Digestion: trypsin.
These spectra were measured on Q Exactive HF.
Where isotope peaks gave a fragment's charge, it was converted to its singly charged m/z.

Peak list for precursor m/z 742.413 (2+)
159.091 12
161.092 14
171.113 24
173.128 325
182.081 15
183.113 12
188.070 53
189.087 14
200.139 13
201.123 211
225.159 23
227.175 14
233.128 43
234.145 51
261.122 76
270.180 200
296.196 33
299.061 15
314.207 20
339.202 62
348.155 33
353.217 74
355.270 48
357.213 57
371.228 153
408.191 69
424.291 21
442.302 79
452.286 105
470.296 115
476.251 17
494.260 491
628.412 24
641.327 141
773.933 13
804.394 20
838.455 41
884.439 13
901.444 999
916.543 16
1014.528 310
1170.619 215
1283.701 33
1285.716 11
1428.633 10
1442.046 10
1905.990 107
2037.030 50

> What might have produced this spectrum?
1) SIIGVIPYFPYSK [0.99]

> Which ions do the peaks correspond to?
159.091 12 n/a
161.092 14 n/a
171.113 24 int IG
173.128 325 a2
182.081 15 n/a
183.113 12 b2-18
188.070 53 n/a
189.087 14 n/a
200.139 13 n/a
201.123 211 b2
225.159 23 n/a
227.175 14 int II
233.128 43 int PY-28
234.145 51 y2
261.122 76 int PY
270.180 200 int IGV
296.196 33 b3-18
299.061 15 n/a
314.207 20 b3
339.202 62 n/a
348.155 33 int PYS
353.217 74 b4-18
355.270 48 n/a
357.213 57 n/a
371.228 153 b4
408.191 69 int PYF
424.291 21 n/a
442.302 79 a5
452.286 105 b5-18
470.296 115 b5
476.251 17 y4-18
494.260 491 y4
628.412 24 n/a
641.327 141 y5
773.933 13 n/a
804.394 20 y6
838.455 41 n/a
884.439 13 n/a
901.444 999 y7
916.543 16 n/a
1014.528 310 y8
1170.619 215 y10
1283.701 33 y11
1285.716 11 n/a
1428.633 10 n/a
1442.046 10 n/a
1905.990 107 n/a
2037.030 50 n/a

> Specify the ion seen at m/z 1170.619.
It is y10 at m/z 1170.619: the last 10 residues (GVIPYFPYSK), charge 1+.

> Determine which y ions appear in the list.
y2, y4, y5, y6, y7, y8, y10 and y11.

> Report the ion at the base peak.
m/z 901.444 is identified as y7, representing the last 7 residues (PYFPYSK), charge 1+.

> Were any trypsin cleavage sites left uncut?
None were missed.